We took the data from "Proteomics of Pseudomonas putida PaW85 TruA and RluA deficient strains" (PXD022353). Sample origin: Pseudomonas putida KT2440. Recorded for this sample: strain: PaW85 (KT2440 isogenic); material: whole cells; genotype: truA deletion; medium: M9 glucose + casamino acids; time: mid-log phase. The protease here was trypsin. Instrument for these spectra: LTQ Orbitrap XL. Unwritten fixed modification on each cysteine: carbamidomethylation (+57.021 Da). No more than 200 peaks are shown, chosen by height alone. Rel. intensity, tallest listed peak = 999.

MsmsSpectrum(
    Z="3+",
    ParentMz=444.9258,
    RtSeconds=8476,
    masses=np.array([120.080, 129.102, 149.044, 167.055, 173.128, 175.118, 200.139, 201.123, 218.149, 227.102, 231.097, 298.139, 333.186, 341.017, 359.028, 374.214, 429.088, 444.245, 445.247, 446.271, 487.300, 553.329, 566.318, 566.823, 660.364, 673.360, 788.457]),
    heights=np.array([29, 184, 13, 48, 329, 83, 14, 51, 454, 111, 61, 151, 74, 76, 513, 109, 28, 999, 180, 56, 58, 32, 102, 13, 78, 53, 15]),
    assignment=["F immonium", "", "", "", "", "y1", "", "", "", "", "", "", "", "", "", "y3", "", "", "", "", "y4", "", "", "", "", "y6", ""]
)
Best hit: FKGLTLGELAQR
Probability: 0.90
Elemental formula: C60H101N17O17
Error: -0.4 ppm
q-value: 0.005
Measured neutral mass: 1331.756 Da